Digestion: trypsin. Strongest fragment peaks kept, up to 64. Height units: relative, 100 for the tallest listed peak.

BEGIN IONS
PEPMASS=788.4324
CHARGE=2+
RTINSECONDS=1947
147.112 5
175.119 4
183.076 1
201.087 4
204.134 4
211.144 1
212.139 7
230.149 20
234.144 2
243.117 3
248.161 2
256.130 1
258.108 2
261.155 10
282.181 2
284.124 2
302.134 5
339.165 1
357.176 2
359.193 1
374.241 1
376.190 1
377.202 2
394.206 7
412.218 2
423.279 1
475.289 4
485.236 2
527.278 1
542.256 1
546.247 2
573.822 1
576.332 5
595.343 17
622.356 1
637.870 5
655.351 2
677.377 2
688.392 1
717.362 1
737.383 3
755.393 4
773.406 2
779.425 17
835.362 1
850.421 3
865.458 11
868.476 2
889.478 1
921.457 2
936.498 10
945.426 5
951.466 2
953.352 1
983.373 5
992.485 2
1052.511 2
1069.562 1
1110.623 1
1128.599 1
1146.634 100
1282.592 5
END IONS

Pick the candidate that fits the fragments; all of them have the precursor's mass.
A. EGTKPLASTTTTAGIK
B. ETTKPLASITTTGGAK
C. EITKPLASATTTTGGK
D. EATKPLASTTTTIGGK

Candidate D. How many b and y ions does each candidate match? 1 for A, 1 for B, 4 for C and 16 for D.

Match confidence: confident
Assigned peaks: 1146.634 [y(12)]; 230.149 [internal TK]; 779.425 [p-H2O(2+)]; 865.458 [y(9)]; 936.498 [y(10)]; 261.155 [y(3)]; 212.139 [internal TK-H2O]; 147.112 [y(1)]; 637.870 [y(13)(2+)]; 302.134 [b(3)]; 576.332 [y(6)]; 201.087 [b(2)]; 204.134 [y(2)]; 475.289 [y(5)]; 412.218 [b(4)-H2O]; 677.377 [y(7)]; 284.124 [b(3)-H2O]; 282.181 [internal PLA]; 211.144 [internal PL]; 374.241 [y(4)]; 527.278 [b(5)]; 183.076 [b(2)-H2O]; 573.822 [y(12)(2+)]; 688.392 [y(14)(2+)]; 622.356 [b(6)-H2O]